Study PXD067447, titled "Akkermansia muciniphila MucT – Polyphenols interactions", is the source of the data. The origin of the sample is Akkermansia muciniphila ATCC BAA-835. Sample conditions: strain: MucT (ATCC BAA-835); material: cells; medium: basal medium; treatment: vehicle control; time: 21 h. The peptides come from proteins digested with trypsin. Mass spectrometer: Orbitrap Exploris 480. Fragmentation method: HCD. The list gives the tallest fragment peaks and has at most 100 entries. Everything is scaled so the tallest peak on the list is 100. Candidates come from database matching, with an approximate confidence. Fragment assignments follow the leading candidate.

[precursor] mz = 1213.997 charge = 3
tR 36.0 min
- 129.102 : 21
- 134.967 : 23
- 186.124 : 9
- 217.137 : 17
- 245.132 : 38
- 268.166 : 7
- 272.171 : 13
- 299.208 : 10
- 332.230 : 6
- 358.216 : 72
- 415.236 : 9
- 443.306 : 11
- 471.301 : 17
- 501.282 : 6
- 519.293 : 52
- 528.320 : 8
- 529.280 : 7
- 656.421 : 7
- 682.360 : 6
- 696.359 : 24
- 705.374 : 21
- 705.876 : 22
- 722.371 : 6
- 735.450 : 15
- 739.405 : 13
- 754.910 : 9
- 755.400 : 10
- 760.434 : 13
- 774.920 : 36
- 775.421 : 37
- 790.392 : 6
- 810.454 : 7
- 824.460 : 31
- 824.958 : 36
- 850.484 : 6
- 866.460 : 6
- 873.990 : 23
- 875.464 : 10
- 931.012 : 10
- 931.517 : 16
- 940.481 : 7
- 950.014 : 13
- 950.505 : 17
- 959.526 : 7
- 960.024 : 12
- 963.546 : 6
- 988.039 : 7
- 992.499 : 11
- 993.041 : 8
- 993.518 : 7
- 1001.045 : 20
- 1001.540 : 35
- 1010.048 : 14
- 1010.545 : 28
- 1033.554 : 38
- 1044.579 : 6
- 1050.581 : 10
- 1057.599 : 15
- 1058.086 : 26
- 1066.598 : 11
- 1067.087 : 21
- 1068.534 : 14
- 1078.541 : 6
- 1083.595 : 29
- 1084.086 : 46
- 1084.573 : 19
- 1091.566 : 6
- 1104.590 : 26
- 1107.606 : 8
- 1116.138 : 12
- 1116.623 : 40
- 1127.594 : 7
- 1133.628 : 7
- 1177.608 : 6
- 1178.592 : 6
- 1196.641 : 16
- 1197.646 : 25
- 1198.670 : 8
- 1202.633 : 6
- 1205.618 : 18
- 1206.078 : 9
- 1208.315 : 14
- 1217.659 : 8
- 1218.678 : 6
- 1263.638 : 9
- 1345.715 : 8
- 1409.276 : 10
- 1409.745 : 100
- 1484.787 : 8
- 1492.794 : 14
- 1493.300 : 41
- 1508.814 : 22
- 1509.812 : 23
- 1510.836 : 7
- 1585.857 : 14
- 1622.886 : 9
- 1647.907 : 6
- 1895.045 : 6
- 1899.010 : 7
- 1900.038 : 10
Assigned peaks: 129.102 y1-H2O; 186.124 int. GK; 217.137 a2; 245.132 b2; 299.208 int. IGK; 332.230 y3; 358.216 b3; 443.306 y4-NH3; 471.301 b4; 528.320 b5; 656.421 b6; 696.359 y12-H2O^2+; 705.374 y12^2+; 705.876 y12^2+ isotope; 735.450 y6; 739.405 b14^2+; 754.910 y13^2+; 774.920 b15^2+; 775.421 b15^2+ isotope; 824.460 b16^2+; 824.958 b16^2+ isotope; 850.484 y7; 873.990 b17^2+; 931.012 b18^2+; 931.517 b18^2+ isotope; 950.505 b19-H2O^2+; 959.526 b19^2+; 960.024 b19^2+ isotope; 988.039 y18-H2O^2+; 1001.045 b20-H2O^2+; 1001.540 b20-NH3^2+; 1010.048 b20^2+; 1010.545 b20^2+ isotope; 1033.554 y9-NH3; 1050.581 y9; 1057.599 b21-H2O^2+; 1058.086 b21-NH3^2+; 1066.598 b21^2+; 1107.606 b22-NH3^2+; 1116.138 b22^2+; 1197.646 y10; 1208.315 prec-NH3^3+; 1409.745 y12; 1492.794 y28^2+; 1493.300 y28^2+ isotope; 1508.814 y13; 1509.812 y13 isotope; 1647.907 b16; 1900.038 b19-H2O
Peptide: MLLIGKPAPHFSANAVVNGTIVPDFSLDQFKGKK
Posterior probability: 0.99
Modified residues: none
Calculated mass: 3638.9647 Da
Intensity explained: 62%
Backbone bonds with an ion: 19 of 33
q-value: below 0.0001
Species: Akkermansia muciniphila
Precursor neutral mass: 3638.969 Da